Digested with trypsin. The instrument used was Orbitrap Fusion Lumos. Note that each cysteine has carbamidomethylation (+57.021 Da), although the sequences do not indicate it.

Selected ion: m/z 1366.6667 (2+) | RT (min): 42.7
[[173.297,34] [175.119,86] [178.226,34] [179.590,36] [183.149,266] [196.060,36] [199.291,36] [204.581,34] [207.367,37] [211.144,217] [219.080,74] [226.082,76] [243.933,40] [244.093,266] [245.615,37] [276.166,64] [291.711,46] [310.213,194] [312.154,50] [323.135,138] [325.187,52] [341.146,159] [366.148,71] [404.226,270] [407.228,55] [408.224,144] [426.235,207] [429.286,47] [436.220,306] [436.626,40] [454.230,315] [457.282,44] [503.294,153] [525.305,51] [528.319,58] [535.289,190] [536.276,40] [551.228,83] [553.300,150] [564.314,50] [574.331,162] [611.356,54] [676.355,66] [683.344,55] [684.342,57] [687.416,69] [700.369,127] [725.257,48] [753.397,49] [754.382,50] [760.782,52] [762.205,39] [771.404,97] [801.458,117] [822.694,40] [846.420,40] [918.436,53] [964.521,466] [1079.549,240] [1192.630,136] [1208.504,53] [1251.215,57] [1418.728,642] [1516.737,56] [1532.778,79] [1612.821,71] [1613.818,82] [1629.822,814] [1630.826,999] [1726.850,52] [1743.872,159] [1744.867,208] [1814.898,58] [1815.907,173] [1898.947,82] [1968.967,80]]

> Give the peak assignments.
175.119: y(1) +R; 276.166: y(2) +T; 404.226: y(3) +Q; 503.294: y(4) +V; 574.331: y(5) +A; 687.416: y(6) +L; 801.458: y(7) +N; 964.521: y(8) +Y; 1079.549: y(9) +D; 1192.630: y(10) +I; 1418.728: y(12) +PE; 1532.778: y(13) +N; 1629.822: y(14) +P; 1743.872: y(15) +N; 1814.898: y(16) +A; 244.093: b(2) +EN; 341.146: b(3) +P; 454.230: b(4) +I; 553.300: b(5) +V; 700.369: b(6) +F; 771.404: b(7) +A; 918.436: b(8) +M(+15.99); 1726.850: y(15)-NH3; 1968.967: y(18)-CH4SO; 226.082: b(2)-H2O; 323.135: b(3)-H2O; 436.220: b(4)-H2O; 535.289: b(5)-H2O; 536.276: b(5)-NH3; 683.344: b(6)-NH3; 753.397: b(7)-H2O; 754.382: b(7)-NH3; 426.235: a(4); 525.305: a(5); 183.149: int PI-CO; 211.144: int PI; 219.080: int AM(+15.99); 310.213: int PIV; 325.187: int NPI; 366.148: int FAM(+15.99); 457.282: int PIVF; 528.319: int PIVFA; 1630.826: y(14) isotope; 1744.867: y(15) isotope

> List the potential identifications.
{"ENPIVFAM(+15.99)ANPNPEIDYNLAVQTR": 0.99}